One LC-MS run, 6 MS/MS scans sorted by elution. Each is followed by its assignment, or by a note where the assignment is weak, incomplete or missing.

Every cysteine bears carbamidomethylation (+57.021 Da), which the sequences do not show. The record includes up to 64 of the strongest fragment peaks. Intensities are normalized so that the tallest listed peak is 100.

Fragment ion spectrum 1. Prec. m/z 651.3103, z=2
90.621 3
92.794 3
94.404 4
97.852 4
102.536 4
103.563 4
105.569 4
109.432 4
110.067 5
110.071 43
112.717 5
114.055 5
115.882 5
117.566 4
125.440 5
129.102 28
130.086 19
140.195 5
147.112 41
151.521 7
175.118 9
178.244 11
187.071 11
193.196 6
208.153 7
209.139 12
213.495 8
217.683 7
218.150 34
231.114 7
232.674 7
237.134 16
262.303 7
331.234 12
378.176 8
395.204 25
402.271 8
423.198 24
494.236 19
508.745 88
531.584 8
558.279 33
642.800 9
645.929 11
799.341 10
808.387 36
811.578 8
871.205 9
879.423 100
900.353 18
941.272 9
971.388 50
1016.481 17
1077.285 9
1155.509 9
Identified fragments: 147.112 y1 | 218.150 y2 | 331.234 y3 | 402.271 y4 | 808.387 y7 | 879.423 y8 | 1016.481 y9 | 508.745 y9++ | 558.279 y10++ | 187.071 b2 | 423.198 b4 | 494.236 b5 | 900.353 b8 | 971.388 b9 | 1155.509 b11 | 129.102 y1-H2O | 130.086 y1-NH3 | 395.204 a4 | 642.800 parent-NH3++ | 209.139 int. VH-CO | 237.134 int. VH | 110.071 H immonium
Candidates, best first:
#1 ADVHANEM[Dioxidation]ALAK: 80%

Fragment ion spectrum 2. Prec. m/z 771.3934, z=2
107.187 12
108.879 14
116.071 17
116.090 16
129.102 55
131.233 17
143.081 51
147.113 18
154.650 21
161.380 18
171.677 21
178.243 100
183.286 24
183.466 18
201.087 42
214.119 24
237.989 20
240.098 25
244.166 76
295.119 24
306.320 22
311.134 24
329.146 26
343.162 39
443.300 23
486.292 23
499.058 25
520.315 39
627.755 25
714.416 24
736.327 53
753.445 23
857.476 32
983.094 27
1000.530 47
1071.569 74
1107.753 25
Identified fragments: 147.113 y1 | 244.166 y2 | 443.300 y4 | 714.416 y7 | 857.476 y8 | 1000.530 y9 | 1071.569 y10 | 143.081 b2 | 214.119 b3 | 343.162 b4 | 129.102 y1-H2O | 311.134 int. AEQ-H2O | 329.146 int. AEQ
Candidates, best first:
#1 AAAEQAE[Methyl]E[Methyl]AAEAKPK: 85%
Modified residues: methylation on E7 and methylation on E8
Mass error: -0.7 ppm

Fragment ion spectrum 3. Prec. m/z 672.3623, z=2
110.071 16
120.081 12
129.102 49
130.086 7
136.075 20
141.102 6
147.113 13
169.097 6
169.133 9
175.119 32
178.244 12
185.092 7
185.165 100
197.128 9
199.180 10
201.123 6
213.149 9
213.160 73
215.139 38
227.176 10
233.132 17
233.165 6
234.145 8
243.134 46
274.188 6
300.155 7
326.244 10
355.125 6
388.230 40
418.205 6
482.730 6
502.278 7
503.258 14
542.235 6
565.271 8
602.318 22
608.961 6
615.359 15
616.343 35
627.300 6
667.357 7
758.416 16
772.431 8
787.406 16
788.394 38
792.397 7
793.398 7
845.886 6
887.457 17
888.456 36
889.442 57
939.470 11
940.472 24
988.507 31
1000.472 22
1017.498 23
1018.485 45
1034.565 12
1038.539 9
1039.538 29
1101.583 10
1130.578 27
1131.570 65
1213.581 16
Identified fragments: 175.119 y1 | 274.188 y2 | 388.230 y3 | 503.258 y4 | 616.343 y5 | 788.394 y7 | 889.442 y8 | 1018.485 y9 | 1131.570 y10 | 213.160 b2 | 326.244 b3 | 1000.472 y9-H2O | 939.470 b9-NH3 | 185.165 a2 | 199.180 int. IL-CO | 215.139 int. LE-CO | 227.176 int. IL | 243.134 int. LE
Candidates, best first:
#1 VILETGDLN[Deamidated]NVR: 95%
Modified residues: deamidation on N9
Mass error: +0.6 ppm

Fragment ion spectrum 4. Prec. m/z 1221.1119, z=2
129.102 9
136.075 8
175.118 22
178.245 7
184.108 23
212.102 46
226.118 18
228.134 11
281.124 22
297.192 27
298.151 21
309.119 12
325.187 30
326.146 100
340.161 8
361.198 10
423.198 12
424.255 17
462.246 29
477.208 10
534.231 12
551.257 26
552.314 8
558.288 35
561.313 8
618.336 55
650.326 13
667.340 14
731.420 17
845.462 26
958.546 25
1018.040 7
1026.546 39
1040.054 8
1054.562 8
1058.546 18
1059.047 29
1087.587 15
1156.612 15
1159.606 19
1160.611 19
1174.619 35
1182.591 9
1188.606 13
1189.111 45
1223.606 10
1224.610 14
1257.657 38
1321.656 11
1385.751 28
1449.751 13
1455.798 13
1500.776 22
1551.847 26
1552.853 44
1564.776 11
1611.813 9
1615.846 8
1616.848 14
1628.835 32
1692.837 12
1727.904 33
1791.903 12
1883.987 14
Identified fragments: 175.118 y1 | 361.198 y2 | 462.246 y3 | 561.313 y4 | 618.336 y5 | 731.420 y6 | 845.462 y7 | 958.546 y8 | 1087.587 y9 | 1174.619 y10 | 1321.656 y11 | 1449.751 y12 | 1564.776 y13 | 1692.837 y14 | 1791.903 y15 | 1058.546 y19++ | 212.102 b2 | 326.146 b3 | 423.198 b4 | 551.257 b6 | 650.326 b7 | 1156.612 y10-H2O | 1257.657 y11-CH4SO | 1385.751 y12-CH4SO | 1500.776 y13-CH4SO | 1628.835 y14-CH4SO | 1727.904 y15-CH4SO | 1883.987 y17-CH4SO | 1026.546 y19-CH4SO++ | 309.119 b3-NH3 | 477.208 b5-NH3 | 534.231 b6-NH3 | 184.108 a2 | 298.151 a3 | 1189.111 parent-CH4SO++ | 226.118 int. PAG | 228.134 int. VQ | 325.187 int. PAGV | 340.161 int. NPAG | 424.255 int. PAGVV | 552.314 int. PAGVVQ | 1059.047 y19++ isotope
Candidates, best first:
#1 [Delta:H(2)C(2)]-NANPAGVVQDKM[Oxidation]SELNIGVTWR: 85%
Modified residues: an acetaldehyde adduct on the N-terminus and oxidation on M12
Mass error: -3.1 ppm

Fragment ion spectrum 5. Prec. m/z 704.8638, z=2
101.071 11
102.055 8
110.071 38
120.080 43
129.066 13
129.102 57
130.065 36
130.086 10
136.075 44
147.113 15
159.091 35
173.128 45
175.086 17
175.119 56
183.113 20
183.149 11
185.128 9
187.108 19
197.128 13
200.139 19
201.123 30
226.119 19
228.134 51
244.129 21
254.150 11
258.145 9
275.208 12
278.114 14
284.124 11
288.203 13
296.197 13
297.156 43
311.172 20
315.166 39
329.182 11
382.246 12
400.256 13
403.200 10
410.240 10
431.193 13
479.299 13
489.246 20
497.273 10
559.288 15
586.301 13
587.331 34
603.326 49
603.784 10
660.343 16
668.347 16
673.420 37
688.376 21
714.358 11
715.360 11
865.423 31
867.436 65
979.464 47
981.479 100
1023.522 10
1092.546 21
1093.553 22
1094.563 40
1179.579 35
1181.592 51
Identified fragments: 175.119 y1 | 288.203 y2 | 603.326 y4 | 867.436 y6 | 981.479 y7 | 1094.563 y8 | 1181.592 y9 | 129.066 b2 | 228.134 b3 | 315.166 b4 | 489.246 y3-NH3 | 586.301 y4-NH3 | 660.343 y11-H2O++ | 297.156 b4-H2O | 410.240 b5-H2O | 101.071 a2 | 200.139 a3 | 173.128 int. SL-CO | 183.113 int. SL-H2O | 187.108 int. VS | 201.123 int. SL | 226.119 int. GVS-H2O | 244.129 int. GVS | 278.114 int. NY | 136.075 Y immonium | 159.091 W immonium
Candidates, best first:
#1 AGVSLNYTPW[Dioxidation]LR: 90%
Modified residues: dioxidation on W10
Mass error: -1.1 ppm

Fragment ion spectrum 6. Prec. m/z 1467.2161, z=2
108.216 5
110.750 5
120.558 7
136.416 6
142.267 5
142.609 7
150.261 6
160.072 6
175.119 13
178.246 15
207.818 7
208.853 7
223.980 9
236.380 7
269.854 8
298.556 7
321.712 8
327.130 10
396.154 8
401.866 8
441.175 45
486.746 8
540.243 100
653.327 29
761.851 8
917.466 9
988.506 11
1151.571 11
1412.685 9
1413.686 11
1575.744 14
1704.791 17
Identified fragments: 175.119 y1 | 917.466 y8 | 988.506 y9 | 1151.571 y10 | 1412.685 y12 | 1575.744 y13 | 1704.791 y14 | 327.130 b4 | 441.175 b5 | 540.243 b6 | 653.327 b7 | 1413.686 y12 isotope
Candidates, best first:
#1 [Glu->pyro-Glu]-ESGANVLLTSFKEYFNYAATAQEIER: 40%

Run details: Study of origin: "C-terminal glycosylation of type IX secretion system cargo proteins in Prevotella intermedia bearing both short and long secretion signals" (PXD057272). Material from Prevotella intermedia ATCC 25611 = DSM 20706 was analysed. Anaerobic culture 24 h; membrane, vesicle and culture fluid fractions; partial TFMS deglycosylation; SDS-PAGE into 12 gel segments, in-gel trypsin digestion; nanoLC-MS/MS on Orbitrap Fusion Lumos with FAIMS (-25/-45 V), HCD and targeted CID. Conditions of this sample: strain: ATCC 25611; medium: brain-heart infusion and tryptic soy broth with hemin, vitamin K and cysteine; time: 24 h growth. The peptides result from digestion with trypsin. Instrument of acquisition: Orbitrap Fusion Lumos.